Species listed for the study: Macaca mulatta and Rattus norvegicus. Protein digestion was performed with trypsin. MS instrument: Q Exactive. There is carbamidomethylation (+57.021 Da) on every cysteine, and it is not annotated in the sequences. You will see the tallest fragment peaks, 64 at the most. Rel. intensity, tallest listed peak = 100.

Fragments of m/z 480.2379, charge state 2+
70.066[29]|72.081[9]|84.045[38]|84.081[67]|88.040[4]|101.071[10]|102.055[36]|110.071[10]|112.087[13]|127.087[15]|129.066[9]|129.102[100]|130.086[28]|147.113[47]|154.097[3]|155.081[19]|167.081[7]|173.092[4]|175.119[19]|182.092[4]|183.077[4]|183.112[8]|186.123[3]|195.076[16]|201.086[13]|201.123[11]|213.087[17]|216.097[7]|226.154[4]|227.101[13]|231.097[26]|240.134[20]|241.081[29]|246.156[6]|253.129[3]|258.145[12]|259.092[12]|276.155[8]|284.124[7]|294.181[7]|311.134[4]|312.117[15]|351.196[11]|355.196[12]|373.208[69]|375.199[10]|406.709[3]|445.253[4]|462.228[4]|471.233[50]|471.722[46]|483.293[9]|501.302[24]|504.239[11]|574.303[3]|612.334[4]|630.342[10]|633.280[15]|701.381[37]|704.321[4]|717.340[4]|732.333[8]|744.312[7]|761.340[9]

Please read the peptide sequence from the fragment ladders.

Precursor record: m/z 480.2379 | charge 2+ | neutral mass 958.461 Da.

Beginning at water plus a proton (19.018), read the y ions from the C-terminus:
y1 147.113: +128.095 = K
y2 276.155: +129.042 = E
y3 373.208: +97.053 = P
y4 501.302: +128.094 = K
y5 630.342: +129.040 = E
y6 701.381: +71.039 = A
What remains between the final y ion and the whole peptide (MH+)? 258.09 = maybe E + E

That gives <258.09>AEKPEK; these steps do not settle the rest.

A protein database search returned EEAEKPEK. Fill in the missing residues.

The gap of 258.09 is EE, calculated 258.085.
Calculated mass 958.461 Da; observed 958.461 Da.

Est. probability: 99%
Explained peaks:
y1 147.113
y2 276.155
y3 373.208
y4 501.302
y5 630.342
y6 701.381
y6 2+ 351.196
b2 259.092
y1-H2O 129.102
y1-NH3 130.086
y2-H2O 258.145
y3-H2O 355.196
y4-H2O 483.293
y5-H2O 612.334
y7-H2O 2+ 406.709
b2-H2O 241.081
b3-H2O 312.117
a1 102.055
a2 231.097
parent-H2O 2+ 471.233
parent-NH3 2+ 471.722
EA-CO internal 173.092
EA-H2O internal 183.077
EA internal 201.086
KP internal 226.154
PE internal 227.101
Imm-P 70.066
Imm-E-H2O 84.045
Imm-K-NH3 84.081